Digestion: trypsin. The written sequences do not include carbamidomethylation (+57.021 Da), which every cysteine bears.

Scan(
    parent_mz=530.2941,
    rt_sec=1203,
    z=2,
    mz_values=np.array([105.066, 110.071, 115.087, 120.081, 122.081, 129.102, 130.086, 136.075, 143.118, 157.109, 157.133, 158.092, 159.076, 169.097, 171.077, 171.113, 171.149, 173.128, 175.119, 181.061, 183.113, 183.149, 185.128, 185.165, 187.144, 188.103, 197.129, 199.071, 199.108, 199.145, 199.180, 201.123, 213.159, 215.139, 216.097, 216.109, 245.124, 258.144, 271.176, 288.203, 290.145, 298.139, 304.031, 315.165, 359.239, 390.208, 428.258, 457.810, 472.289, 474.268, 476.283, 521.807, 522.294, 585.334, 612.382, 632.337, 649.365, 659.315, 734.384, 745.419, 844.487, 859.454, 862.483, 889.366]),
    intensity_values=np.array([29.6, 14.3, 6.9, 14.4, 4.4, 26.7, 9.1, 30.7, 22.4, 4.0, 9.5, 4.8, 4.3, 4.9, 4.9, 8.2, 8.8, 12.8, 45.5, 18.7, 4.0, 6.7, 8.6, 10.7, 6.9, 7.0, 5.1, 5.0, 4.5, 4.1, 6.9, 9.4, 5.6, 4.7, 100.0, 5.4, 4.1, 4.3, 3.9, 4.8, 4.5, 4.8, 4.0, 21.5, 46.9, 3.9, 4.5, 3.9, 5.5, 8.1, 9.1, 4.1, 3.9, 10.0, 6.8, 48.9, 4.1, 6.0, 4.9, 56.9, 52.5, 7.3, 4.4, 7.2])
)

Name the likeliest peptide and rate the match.
SQVLTGN(+0.98)AIR (0.99)

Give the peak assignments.
mz,ion
175.12,y1 +R
288.20,y2 +I
359.24,y3 +A
474.27,y4 +N(+0.98)
632.34,y6 +TG
745.42,y7 +L
844.49,y8 +V
216.10,b2 +SQ
315.17,b3 +V
157.11,y1-H2O
158.09,y1-NH3
271.18,y2-NH3
199.07,b2-NH3
298.14,b3-NH3
188.10,a2
157.13,int. AI-CO
159.08,int. TG
185.13,int. AI
185.17,int. VL-CO
187.14,int. LT-CO
197.13,int. LT-H2O
213.16,int. VL
215.14,int. LT